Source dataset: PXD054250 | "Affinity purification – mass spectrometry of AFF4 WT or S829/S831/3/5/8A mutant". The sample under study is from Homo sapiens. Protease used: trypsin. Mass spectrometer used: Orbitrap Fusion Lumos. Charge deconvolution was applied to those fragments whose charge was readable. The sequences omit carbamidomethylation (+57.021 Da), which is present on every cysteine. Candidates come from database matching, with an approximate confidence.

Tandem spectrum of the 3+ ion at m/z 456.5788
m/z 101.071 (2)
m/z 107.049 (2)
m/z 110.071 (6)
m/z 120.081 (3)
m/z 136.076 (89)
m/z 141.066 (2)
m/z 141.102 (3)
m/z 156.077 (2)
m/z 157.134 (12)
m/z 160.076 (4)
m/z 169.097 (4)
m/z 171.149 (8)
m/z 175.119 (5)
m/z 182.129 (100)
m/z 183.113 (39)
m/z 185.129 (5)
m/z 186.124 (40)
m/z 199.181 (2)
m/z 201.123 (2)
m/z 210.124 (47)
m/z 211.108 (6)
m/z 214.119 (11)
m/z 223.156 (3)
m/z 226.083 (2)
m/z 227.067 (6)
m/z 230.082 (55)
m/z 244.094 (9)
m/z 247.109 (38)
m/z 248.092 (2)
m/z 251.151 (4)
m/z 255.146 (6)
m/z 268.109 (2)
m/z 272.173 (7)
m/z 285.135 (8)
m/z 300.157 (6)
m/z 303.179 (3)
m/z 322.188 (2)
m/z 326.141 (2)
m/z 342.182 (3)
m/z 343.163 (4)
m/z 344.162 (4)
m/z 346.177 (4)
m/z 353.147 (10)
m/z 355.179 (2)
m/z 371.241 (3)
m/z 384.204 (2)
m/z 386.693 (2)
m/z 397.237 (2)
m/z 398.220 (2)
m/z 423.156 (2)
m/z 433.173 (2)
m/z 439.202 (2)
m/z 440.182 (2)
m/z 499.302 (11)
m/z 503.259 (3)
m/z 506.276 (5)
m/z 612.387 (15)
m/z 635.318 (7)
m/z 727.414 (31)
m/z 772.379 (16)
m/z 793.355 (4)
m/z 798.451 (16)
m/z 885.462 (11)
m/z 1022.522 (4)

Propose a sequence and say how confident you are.
VVFHLHESFPR
Match confidence: 0.99
Not ruled out: none in contention

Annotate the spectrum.
110.071 (imm H), 120.081 (imm F), 171.149 (a2), 175.119 (y1), 210.124 (y3++), 255.146 (y2-NH3), 272.173 (y2), 386.693 (y6++), 506.276 (y4), 635.318 (y5), 772.379 (y6), 885.462 (y7), 1022.522 (y8)

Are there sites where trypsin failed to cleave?
None were missed.